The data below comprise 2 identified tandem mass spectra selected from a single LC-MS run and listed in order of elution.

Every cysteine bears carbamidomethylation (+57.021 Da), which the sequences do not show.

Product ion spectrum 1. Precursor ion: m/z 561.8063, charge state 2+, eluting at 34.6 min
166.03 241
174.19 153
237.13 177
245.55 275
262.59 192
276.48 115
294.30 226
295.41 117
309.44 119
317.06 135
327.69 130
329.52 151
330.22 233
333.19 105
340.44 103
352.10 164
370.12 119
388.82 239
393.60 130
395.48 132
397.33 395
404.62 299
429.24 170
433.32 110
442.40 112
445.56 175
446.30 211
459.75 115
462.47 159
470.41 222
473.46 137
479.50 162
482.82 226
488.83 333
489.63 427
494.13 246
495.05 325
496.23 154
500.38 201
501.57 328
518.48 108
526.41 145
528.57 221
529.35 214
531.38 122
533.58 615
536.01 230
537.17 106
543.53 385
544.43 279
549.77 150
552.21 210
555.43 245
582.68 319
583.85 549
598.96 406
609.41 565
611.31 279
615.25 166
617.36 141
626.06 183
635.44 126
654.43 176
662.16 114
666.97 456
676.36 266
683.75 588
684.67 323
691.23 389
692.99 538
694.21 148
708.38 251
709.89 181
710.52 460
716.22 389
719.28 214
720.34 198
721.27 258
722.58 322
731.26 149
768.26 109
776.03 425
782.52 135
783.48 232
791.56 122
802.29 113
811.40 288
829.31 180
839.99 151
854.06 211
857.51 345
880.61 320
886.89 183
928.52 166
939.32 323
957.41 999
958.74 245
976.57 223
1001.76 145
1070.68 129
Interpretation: ELSAIDVTKF
How sure: confident
Molecular formula: C51H83N11O17; Precursor error: +1.1 ppm; Intensity explained: 11%; Residues whose order the peaks leave open: E1-L2, D6-V7
Fragment matches: 609.41 is y5, 397.33 is y7 2+, 722.58 is y6, 880.61 is y8, 611.31 is b6-H2O, 166.03 is y1, 330.22 is b3, 294.30 is y2, 395.48 is y3

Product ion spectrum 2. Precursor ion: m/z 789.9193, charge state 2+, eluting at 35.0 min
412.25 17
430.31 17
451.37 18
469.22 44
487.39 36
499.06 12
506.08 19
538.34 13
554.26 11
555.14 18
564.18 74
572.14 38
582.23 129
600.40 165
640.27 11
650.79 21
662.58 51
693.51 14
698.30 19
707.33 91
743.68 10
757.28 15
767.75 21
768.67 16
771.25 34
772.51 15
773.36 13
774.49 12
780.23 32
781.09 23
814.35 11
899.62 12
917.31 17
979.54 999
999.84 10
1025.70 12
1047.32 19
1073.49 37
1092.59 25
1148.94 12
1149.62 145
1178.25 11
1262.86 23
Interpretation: TSGAIGIPGYRPSGVF
How sure: fairly confident
Molecular formula: C72H111N19O21; Precursor error: +2.4 ppm; Intensity explained: 74%; Residues whose order the peaks leave open: T1-A4, P8-Y10, P12-V15
Fragment matches: 979.54 is y9, 600.40 is b7, 1149.62 is y11, 582.23 is b7-H2O, 707.33 is b15 2+, 662.58 is y6, 469.22 is b6-H2O, 1073.49 is b11, 487.39 is b6, 1092.59 is y10, 1262.86 is y12

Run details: The study's record names Acetobacterium wieringae and Anaerotignum neopropionicum DSM 3847. Recorded for this sample: strain: Acetobacterium wieringae strain JM + Anaerotignum neopropionicum DSM 3847; material: cell pellet; treatment: carbon monoxide with 20 mM acetate; medium: basal medium with 1 mM formate, 0.1 g/L yeast extract, 20 mM acetate, CO/N2/CO2 (50:30:20) headspace; time: day 4; extract: SDS lysate, in-gel trypsin digest; fraction: gel slice 2. Peptides were produced with trypsin as the protease. Instrument used: LTQ Orbitrap. Fragmentation used: CID. MS2 resolution: low (0.5 m/z tolerance).